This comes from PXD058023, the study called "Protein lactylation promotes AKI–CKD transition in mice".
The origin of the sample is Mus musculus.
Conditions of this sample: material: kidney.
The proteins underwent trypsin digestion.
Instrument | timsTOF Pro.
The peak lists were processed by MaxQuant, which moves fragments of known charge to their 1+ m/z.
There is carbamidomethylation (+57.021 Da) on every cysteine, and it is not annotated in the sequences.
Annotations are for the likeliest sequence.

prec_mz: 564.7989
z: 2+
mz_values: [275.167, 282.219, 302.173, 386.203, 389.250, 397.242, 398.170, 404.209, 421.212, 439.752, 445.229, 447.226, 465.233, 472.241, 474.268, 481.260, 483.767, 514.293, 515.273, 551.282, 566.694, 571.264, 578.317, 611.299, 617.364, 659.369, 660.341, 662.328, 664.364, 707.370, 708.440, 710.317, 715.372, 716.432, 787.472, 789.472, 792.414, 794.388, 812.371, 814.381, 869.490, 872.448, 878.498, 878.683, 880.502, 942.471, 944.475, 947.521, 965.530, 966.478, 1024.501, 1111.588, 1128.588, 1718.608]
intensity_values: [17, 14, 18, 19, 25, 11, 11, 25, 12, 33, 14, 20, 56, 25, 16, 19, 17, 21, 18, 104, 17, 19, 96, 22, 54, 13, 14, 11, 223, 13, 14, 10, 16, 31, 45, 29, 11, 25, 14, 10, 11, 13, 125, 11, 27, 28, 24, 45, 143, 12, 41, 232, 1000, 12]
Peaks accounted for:
y2 +QK	275.17
y3 +E	404.21
y4 +F	551.28
y5 +I	664.36
y6 +K[hydroxyisobutyryl]	878.50
y6²⁺	439.75
y7 +S	965.53
b3 +YSK[hydroxyisobutyryl]	465.23
b4 +I	578.32
y3-H2O	386.20
y7-H2O	947.52
y7-H2O²⁺	474.27
b3-H2O	447.23
b5-H2O	707.37
precursor	1128.59
Best hit: YSK[hydroxyisobutyryl]IFEQK
Confidence in the match: fairly high
Molecular formula: C53H81N11O16; Monoisotopic mass: 1127.5863 Da; Explained intensity: 67%; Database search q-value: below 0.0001; Source protein: Eukaryotic translation initiation factor 3 subunit B (Eif3b, Q8JZQ9); Location: 716-723